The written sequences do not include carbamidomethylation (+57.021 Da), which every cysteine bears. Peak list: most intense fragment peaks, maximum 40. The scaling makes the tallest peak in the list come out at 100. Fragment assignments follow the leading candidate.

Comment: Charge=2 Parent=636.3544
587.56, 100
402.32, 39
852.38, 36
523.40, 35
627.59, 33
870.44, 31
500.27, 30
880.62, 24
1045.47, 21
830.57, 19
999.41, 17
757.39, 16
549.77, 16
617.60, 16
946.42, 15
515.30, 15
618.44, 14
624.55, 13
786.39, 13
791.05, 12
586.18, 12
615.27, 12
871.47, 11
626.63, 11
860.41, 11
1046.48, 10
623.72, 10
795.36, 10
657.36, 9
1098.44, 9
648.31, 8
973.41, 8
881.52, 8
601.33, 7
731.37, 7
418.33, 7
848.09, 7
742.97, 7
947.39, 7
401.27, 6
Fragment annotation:
402.32 → y4
852.38 → b8-H2O
523.40 → y10²⁺
627.59 → p-H2O²⁺
870.44 → b8
1045.47 → y10
757.39 → b7
946.42 → y9
515.30 → y5
786.39 → y8
586.18 → y6
615.27 → b5
871.47 → b8 M+1
1046.48 → y10 M+1
657.36 → y7
947.39 → y9 M+1
Interpretation: IIVCEAALPGTK
Chance of being right: 99%
PTMs: only the fixed ones
Monoisotopic mass: 1270.6955 Da
Precursor error: -1.0 ppm
Intensity explained: 46%
Bond coverage: 7 of 11
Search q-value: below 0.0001
Source protein: non-specific serine/threonine protein kinase (CGI_10021998, K1RH95)
Residues: 636-647
Organism: Magallana gigas
Residues whose order the peaks leave open: P9-K12

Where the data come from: The sample material stems from Magallana gigas. The sample: material: gill mitochondria; extract: phosphoprotein-enriched mitochondrial proteins. The protease used was trypsin. Low-resolution MS/MS; allow 0.5 m/z on fragment masses.